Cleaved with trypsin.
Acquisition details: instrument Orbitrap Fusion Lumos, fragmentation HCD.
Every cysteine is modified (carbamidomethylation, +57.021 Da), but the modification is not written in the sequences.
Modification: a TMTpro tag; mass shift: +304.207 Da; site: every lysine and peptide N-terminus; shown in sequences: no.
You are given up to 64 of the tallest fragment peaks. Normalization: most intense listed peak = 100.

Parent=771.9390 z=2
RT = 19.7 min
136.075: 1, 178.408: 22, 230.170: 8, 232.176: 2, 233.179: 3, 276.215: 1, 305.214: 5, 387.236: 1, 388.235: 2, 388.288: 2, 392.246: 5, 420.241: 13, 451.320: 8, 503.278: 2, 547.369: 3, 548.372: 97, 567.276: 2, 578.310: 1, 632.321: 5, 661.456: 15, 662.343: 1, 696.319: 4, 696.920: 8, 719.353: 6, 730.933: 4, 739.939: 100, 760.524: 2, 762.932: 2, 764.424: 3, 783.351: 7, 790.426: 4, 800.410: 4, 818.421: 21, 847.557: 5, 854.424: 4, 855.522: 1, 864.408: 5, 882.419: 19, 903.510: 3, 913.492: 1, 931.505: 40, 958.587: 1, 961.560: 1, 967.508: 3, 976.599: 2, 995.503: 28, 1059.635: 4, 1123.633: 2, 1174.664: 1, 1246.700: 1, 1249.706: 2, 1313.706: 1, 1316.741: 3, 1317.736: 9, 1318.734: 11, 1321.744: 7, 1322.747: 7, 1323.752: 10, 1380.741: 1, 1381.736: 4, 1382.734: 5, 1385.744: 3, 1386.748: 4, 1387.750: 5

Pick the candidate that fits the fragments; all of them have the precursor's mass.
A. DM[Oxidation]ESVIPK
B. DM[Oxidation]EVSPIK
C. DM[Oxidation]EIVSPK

Answer: A, DM[Oxidation]ESVIPK. The counts of b and y ions that match are 13 for A, 9 for B and 9 for C.

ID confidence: very strong, 99%
Fragment matches:
tag ion	305.21
a1	392.25
b1	420.24
y1	451.32
b2-CH4SO	503.28
y2	548.37
b2	567.28
b3-CH4SO	632.32
y3	661.46
b3	696.32
b4-CH4SO	719.35
p-CH4SO^2	739.94
y4	760.52
p-H2O^2	762.93
b4	783.35
b5-CH4SO	818.42
y5	847.56
a5	854.42
b5-H2O	864.41
b5	882.42
b6-CH4SO	931.51
y6-H2O	958.59
a6	967.51
y6	976.60
b6	995.50
y7-CH4SO	1059.64
y7	1123.63